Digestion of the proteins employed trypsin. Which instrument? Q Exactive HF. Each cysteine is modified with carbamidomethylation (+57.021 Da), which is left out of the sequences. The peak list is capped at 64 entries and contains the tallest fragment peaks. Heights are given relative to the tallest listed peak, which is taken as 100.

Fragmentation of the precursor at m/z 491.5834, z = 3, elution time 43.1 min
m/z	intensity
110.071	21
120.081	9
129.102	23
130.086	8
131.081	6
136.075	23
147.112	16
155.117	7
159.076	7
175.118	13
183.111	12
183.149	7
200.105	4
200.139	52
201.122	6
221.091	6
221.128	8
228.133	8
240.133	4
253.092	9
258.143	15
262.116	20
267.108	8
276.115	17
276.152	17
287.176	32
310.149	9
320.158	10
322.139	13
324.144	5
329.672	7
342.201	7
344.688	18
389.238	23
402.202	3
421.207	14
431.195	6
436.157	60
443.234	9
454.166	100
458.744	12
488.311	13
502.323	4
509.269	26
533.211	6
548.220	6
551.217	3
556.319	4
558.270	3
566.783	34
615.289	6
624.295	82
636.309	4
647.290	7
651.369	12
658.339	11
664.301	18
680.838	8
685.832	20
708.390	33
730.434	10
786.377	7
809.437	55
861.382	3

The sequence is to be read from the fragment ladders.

Given a precursor m/z of 491.5834 and a charge of 3+, the neutral mass equals 1471.728 Da.

The y ladder begins at 19.018 (water plus a proton) and is read from the C-terminus:
y1 147.112: +128.094 = K
y2 276.152: +129.040 = E
y3 389.238: +113.086 = L/I
y4 488.311: +99.073 = V
y5 651.369: +163.058 = Y
y6 708.390: +57.021 = G
y7 809.437: +101.047 = T
Between the last y ion and the whole peptide (MH+): 663.30 = a gap of unknown composition

b fragments, read from the N-terminus, starting with one proton (1.007):
b2 253.092: +252.085 = a gap that fits D + H (order open)
b ion 454.166: +201.074 = a gap that fits N + S (order open)
b ion 551.217: +97.051 = P
b ion 664.301: +113.084 = L/I

So far the sequence reads {252.085}{201.074}PLTGYVLEK, with masses in place of the unread parts. I and L are not distinguished.

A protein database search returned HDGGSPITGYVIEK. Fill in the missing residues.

Gap 252.085 -> HD (252.086)
Gap 201.074 -> GGS (201.075)
Whole peptide: calculated 1471.731 Da, measured 1471.728.

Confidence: 0.99
Identified fragments:
* 110.071 = Imm-H
* 129.102 = y1-18
* 130.086 = y1-17
* 131.081 = int(TG-28)
* 136.075 = Imm-Y
* 147.112 = y1
* 159.076 = int(TG)
* 221.091 = int(GY)
* 253.092 = b2
* 258.143 = y2-18
* 267.108 = b6-18^2
* 276.115 = b6^2
* 276.152 = y2
* 320.158 = int(GYV)
* 322.139 = int(TGY)
* 342.201 = int(VIE)
* 389.238 = y3
* 421.207 = int(TGYV)
* 436.157 = b5-18
* 454.166 = b5
* 488.311 = y4
* 533.211 = b6-18
* 551.217 = b6
* 636.309 = a7
* 651.369 = y5
* 664.301 = b7
* 708.390 = y6
* 809.437 = y7